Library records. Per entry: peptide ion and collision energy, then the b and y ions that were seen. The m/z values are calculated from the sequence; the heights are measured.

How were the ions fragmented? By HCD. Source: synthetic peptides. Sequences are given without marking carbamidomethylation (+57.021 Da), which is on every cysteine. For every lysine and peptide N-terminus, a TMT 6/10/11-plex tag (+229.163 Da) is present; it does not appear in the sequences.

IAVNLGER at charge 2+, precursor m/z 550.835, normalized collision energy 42
175.119/100 [y1]
304.162/4 [y2]
343.254/45 [b1]
361.183/10 [y3]
414.291/65 [b2]
474.267/11 [y4]
513.360/46 [b3]
588.310/10 [y5]
627.403/96 [b4]
687.378/11 [y6]
740.487/9 [b5]
758.416/53 [y7]
797.508/15 [b6]

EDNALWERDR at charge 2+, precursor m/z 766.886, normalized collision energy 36
175.119/100 [y1]
290.146/12 [y2]
359.213/18 [b1]
446.247/5 [y3]
473.249/3 [y7++]
474.240/59 [b2]
530.270/24 [y8++]
575.290/2 [y4]
587.784/11 [y9++]
588.283/17 [b3]
622.317/11 [b8++]
659.320/24 [b4]
679.831/88 [b9++]
761.369/3 [y5]
772.404/33 [b5]
874.453/2 [y6]
945.490/3 [y7]
958.483/11 [b6]
1059.533/15 [y8]
1087.526/18 [b7]
1174.560/3 [y9]
1243.627/8 [b8]
1358.654/52 [b9]

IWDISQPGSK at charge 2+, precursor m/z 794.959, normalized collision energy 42
343.254/50 [b1]
376.276/17 [y1]
463.308/9 [y2]
520.329/10 [y3]
529.334/12 [b2]
617.382/91 [y4]
644.361/100 [b3]
745.441/3 [y5]
757.445/13 [b4]
832.473/10 [y6]
844.477/11 [b5]
945.557/6 [y7]
972.535/6 [b6]
1060.584/3 [y8]
1246.663/2 [y9]

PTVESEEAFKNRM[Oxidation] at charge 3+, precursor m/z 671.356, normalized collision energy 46
166.053/17 [y1]
327.223/9 [b1]
428.271/100 [b2]
527.339/75 [b3]
656.382/91 [b4]
743.414/41 [b5]
788.935/13 [b10++]
845.956/16 [b11++]
872.456/48 [b6]
1001.499/30 [b7]
1072.536/20 [b8]
1219.604/8 [b9]

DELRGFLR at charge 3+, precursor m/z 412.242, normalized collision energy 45
175.119/92 [y1]
288.203/16 [y2]
324.701/3 [y5++]
345.197/100 [b1]
372.216/17 [b4++]
381.243/13 [y6++]
400.727/8 [b5++]
435.271/9 [y3]
445.764/6 [y7++]
474.240/58 [b2]
492.293/54 [y4]
587.324/9 [b3]

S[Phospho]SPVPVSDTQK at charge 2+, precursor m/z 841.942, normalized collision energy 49
376.276/100 [y1]
397.169/40 [b1]
484.201/5 [b2]
504.334/36 [y2]
605.382/60 [y3]
680.322/6 [b4]
720.409/9 [y4]
807.441/21 [y5]
906.509/4 [y6]
1003.562/16 [y7]

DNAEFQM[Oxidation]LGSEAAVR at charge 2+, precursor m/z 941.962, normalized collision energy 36
175.119/84 [y1]
274.187/9 [y2]
345.197/77 [b1]
416.262/66 [y4]
459.240/48 [b2]
530.277/43 [b3]
545.304/12 [y5]
632.336/13 [y6]
659.320/100 [b4]
689.358/29 [y7]
802.442/24 [y8]
806.388/45 [b5]
934.447/61 [b6]
1077.536/2 [y10]
1081.482/5 [b7]
1194.566/2 [b8]
1224.604/1 [y11]

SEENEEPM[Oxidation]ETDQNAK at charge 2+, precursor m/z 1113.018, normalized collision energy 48
317.202/81 [b1]
376.276/89 [y1]
446.245/100 [b2]
447.313/61 [y2]
561.356/32 [y3]
575.287/90 [b3]
689.330/81 [b4]
804.441/20 [y5]
818.373/71 [b5]
905.489/6 [y6]
947.416/32 [b6]
1034.532/4 [y7]
1044.468/4 [b7]

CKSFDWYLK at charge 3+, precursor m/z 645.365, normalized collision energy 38
374.233/4 [b2++]
376.276/43 [y1]
390.201/4 [b1]
417.749/6 [b3++]
489.360/28 [y2]
491.283/6 [b4++]
548.797/100 [b5++]
641.836/18 [b6++]
652.423/16 [y3]
723.368/13 [b7++]
772.948/3 [y8++]
779.910/4 [b8++]
838.502/28 [y4]
953.529/5 [y5]
1096.586/6 [b5]
1100.598/2 [y6]
1187.630/1 [y7]

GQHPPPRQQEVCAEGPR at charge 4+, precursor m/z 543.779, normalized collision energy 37
175.119/46 [y1]
272.172/6 [y2]
276.658/10 [b3++]
287.192/25 [b1]
325.185/3 [b4++]
329.193/39 [y3]
415.250/100 [b2]
458.236/9 [y4]
462.248/6 [b10+++]
495.270/3 [b11+++]
508.584/8 [y13+++]
529.273/14 [y5]
552.309/53 [b3]
628.346/4 [b9++]
665.320/11 [y11++]
689.304/25 [y6]
692.868/8 [b10++]
713.846/37 [y12++]
762.373/64 [y13++]
788.372/11 [y7]
810.899/26 [y14++]
917.415/7 [y8]
1045.473/3 [y9]
1173.532/9 [y10]

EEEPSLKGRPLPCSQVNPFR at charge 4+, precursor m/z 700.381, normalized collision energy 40
175.119/100 [y1]
322.187/5 [y2]
359.213/22 [b1]
419.240/19 [y3]
488.255/28 [b2]
495.621/12 [b9+++]
533.283/18 [y4]
565.666/11 [b11+++]
617.298/62 [b3]
632.352/21 [y5]
636.366/21 [b7++]
651.361/14 [b13+++]
664.877/8 [b8++]
680.371/17 [b14+++]
723.058/59 [b15+++]
728.075/46 [y17+++]
756.080/10 [b16+++]
760.410/12 [y6]
794.095/50 [b17+++]
801.383/19 [b5]
814.104/10 [y19+++]
847.442/31 [y7]
875.468/38 [b19+++]
943.025/10 [y14++]
1007.473/21 [y8]
1084.083/11 [b15++]
1091.609/21 [y17++]
1104.526/61 [y9]
1220.652/9 [y19++]
1314.662/36 [y11]

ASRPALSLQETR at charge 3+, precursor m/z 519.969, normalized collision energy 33
175.119/15 [y1]
272.674/15 [b3++]
276.167/56 [y2]
456.777/5 [b7++]
507.783/3 [y9++]
513.319/13 [b8++]
533.268/8 [y4]
577.348/33 [b9++]
641.869/100 [b10++]
646.352/8 [y5]
692.393/13 [b11++]
733.384/23 [y6]
846.468/8 [y7]
1014.558/15 [y9]

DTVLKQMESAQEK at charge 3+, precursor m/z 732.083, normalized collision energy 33
345.197/100 [b1]
376.276/92 [y1]
446.245/38 [b2]
505.318/38 [y2]
508.331/54 [b5++]
545.313/46 [b3]
572.361/54 [b6++]
633.377/31 [y3]
637.881/31 [b7++]
658.397/38 [b4]
702.402/46 [b8++]
704.414/46 [y4]
745.918/31 [b9++]
768.926/15 [y9++]
781.437/15 [b10++]
791.446/38 [y5]
825.468/15 [y10++]
845.466/15 [b11++]
909.987/15 [b12++]
920.489/23 [y6]
925.526/23 [y12++]
1051.529/23 [y7]
1179.588/15 [y8]

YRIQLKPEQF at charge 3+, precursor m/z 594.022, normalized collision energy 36
166.086/50 [y1]
275.171/50 [b2++]
294.145/50 [y2]
520.240/83 [y4]
630.913/100 [b6++]
662.419/17 [b3]
743.961/50 [b8++]
790.477/33 [b4]
877.498/50 [y5]
903.561/67 [b5]